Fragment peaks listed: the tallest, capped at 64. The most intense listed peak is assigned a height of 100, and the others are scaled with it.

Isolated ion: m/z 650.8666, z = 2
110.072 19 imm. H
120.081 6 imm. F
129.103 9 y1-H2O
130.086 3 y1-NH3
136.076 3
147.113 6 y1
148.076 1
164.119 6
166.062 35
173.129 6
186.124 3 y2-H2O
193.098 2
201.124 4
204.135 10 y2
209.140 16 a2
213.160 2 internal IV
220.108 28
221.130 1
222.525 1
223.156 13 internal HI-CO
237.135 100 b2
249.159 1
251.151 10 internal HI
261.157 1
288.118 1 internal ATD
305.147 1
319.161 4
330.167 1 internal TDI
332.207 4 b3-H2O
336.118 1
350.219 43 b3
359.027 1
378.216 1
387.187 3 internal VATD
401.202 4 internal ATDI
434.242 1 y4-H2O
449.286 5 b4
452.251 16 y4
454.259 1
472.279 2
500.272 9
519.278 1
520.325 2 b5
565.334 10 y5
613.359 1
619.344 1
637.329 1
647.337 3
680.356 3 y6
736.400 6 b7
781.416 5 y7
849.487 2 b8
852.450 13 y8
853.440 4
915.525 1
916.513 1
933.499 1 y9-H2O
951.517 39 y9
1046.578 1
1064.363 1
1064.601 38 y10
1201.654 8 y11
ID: VHIVATDIFTGK
Estimated confidence: 99%
Formula: C60H97N15O17; Calculated monoisotopic mass: 1299.7187 Da; Error: -0.0 ppm; Bond coverage: 10 of 11; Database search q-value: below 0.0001; Protein's organism: Verticillium dahliae; Order not fixed by the main ion series: F9-T10

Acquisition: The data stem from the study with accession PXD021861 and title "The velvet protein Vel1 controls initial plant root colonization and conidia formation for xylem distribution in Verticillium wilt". This sample is of Verticillium dahliae JR2 origin. Recorded for this sample: strain: JR2; material: mycelium; medium: potato dextrose medium; time: 72 h growth; extract: GFP-Trap affinity pull-down. Protease: trypsin. Mass spectrometer: Q Exactive HF. Processing: isotope clusters collapsed and converted to charge 1; other peaks left as measured.